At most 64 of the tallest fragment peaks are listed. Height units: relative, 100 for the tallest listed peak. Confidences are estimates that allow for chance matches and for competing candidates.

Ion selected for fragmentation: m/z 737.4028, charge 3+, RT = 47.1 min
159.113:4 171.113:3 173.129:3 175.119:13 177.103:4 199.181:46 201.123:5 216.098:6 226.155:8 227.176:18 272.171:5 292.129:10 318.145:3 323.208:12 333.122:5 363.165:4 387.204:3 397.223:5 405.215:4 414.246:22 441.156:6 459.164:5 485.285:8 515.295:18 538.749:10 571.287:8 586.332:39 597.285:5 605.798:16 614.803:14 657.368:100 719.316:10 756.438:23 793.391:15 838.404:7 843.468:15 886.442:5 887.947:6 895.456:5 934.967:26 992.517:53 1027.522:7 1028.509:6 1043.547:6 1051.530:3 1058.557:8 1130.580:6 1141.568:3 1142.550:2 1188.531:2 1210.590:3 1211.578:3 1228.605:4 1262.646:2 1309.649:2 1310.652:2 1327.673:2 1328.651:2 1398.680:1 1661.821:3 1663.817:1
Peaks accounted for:
internal VA: 171.113
y1: 175.119
a2: 199.181
internal SQ: 216.098
internal PK: 226.155
b2: 227.176
internal PPK: 323.208
internal FTN: 363.165
y4-NH3: 397.223
y4: 414.246
y5: 515.295
y6: 586.332
y7: 657.368
y8: 756.438
y9: 843.468
y18++: 895.456
y20++: 992.517
y11: 1058.557
y13: 1262.646
y17: 1661.821
Peptide call: LIPPKPSSQGFTNSVAATPAAR
Confidence: very strong
Mods: none
Monoisotopic mass: 2209.1855 Da
Precursor mass error: +0.5 ppm
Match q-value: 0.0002
Organism: Mus musculus
Neutral mass: 2209.187 Da
Stretches of unproven order: P6-Q9, G10-F11, T12-N13, P19-A21

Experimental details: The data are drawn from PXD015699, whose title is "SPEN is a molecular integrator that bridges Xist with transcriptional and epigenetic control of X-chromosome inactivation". organism=Mus musculus. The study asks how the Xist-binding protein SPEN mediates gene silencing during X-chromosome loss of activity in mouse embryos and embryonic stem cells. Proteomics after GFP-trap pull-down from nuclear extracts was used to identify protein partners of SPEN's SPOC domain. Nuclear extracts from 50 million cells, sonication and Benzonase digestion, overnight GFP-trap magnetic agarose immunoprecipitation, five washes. The proteins were cleaved with trypsin. Which instrument and fragmentation? Q Exactive HF-X and HCD.